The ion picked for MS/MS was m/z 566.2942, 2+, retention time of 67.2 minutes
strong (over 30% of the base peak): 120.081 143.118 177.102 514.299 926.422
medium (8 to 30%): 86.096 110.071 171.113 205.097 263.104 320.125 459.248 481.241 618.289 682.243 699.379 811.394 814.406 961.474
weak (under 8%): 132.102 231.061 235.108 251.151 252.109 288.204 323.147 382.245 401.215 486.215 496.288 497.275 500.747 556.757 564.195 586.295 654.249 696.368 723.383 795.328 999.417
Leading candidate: GIFDGQPERI
Confidence in the match: 99%
Not ruled out: -
Modifications: none
Formula: C50H78N14O16
Backbone bonds with an ion: 6 of 9
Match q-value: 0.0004
Source protein: Breast cancer type 2 susceptibility protein (BRCA2, P51587)
Location: 1696-1705
Measured neutral mass: 1130.574 Da
Residues whose order the peaks leave open: G1-I2, G5-Q6, P7-E8
Fragment assignments: 132.102 -> y1, 288.204 -> y2, 514.299 -> y4, 699.379 -> y6, 814.406 -> y7, 961.474 -> y8, 481.241 -> y8²⁺, 171.113 -> b2, 618.289 -> b6, 500.747 -> b9²⁺, 496.288 -> y4-H2O, 497.275 -> y4-NH3, 143.118 -> a2, 235.108 -> FD-CO internal, 263.104 -> FD internal, 86.096 -> Imm-L/I, 120.081 -> Imm-F
Probable second peptide in the scan: GFDDEANHLL, charge 2, m/z 565.76; its peaks: 205.097 -> b2, 320.125 -> b3, 382.245 -> y3, 564.195 -> b5, 696.368 -> y6, 811.394 -> y7, 926.422 -> y8, 999.417 -> b9

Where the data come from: Species sampled: Homo sapiens. Recorded for this sample: run type: fraction series; strain: SK-N-MC expressing HLA-A*02:01; material: cells; health: Ewing sarcoma; treatment: interferon gamma; dose: 100 IU/mL; time: 24 h; extract: HLA class I peptides (bb7.2 immunoprecipitation); fraction: 1. The samples were not digested with a protease. Which instrument and fragmentation? Orbitrap Fusion and HCD.